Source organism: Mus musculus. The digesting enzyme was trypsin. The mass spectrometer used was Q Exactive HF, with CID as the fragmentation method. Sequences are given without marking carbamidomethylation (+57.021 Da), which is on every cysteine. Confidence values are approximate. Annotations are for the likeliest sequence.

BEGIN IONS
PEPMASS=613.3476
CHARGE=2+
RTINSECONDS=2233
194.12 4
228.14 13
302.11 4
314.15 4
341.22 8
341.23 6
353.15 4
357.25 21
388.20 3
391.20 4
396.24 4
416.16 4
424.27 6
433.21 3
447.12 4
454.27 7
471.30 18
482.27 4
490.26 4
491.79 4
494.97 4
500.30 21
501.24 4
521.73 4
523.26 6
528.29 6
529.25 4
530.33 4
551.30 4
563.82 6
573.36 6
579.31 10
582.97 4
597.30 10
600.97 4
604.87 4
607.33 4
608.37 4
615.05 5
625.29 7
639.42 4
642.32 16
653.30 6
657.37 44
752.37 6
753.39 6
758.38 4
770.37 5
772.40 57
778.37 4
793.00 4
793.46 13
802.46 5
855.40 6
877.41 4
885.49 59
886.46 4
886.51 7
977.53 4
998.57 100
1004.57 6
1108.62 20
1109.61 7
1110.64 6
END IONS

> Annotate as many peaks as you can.
y(3) 357.25, y(4) 471.30, y(5) 657.37, y(6) 772.40, y(7) 885.49, y(8) 998.57, y(9) 2+ 563.82, b(2) 228.14, b(3) 341.22, y(4)-NH3 454.27, y(9)-H2O 1108.62, y(9)-NH3 1109.61, DW internal 302.11, DWN internal 416.16

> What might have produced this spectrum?
- VQLLDWNPLK - 99%